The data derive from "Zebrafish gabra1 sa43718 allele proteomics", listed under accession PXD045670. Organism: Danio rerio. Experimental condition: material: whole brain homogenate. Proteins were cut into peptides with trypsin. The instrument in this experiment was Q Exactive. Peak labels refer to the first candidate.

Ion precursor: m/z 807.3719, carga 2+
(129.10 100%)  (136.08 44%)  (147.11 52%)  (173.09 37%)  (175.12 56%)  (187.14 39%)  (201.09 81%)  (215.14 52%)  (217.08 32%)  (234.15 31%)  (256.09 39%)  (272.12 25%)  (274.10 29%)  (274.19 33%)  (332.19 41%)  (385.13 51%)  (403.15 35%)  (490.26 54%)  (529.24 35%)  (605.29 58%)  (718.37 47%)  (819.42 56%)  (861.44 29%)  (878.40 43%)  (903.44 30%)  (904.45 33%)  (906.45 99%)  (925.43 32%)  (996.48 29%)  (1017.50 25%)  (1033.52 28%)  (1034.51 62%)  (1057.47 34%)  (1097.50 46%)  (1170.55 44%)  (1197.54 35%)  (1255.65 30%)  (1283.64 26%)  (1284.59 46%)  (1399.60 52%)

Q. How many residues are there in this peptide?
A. 14 residues long.

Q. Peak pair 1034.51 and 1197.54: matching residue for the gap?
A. The difference is 163.03, which corresponds to methionine (M) with dioxidation, residue mass 163.03.

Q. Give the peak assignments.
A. 175.12: y1 +R, 274.19: y2 +V, 490.26: y4 +SE, 605.29: y5 +D, 718.37: y6 +L, 819.42: y7 +T, 906.45: y8 +S, 1034.51: y9 +Q, 1197.54: y10 +M(+31.99), 1399.60: y12 +DS, 215.14: b2 +IT, 187.14: a2, 217.08: int(TD)

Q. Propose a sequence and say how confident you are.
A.
#1 ITDSM(+31.99)QSTLDSEVR, 0.90

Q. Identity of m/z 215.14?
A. It is b2 at m/z 215.14: the first 2 residues (IT), charge 1+.

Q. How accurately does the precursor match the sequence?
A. Using the theoretical m/z of 807.3698, one obtains an error of +2.6 ppm.

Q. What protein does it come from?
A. Myosin, heavy polypeptide 1.2, skeletal muscle (myhz1.2, A0A8M9QEC8), residues 1595 to 1608; number of other genes with the same peptide: 1.

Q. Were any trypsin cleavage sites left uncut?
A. No site was missed.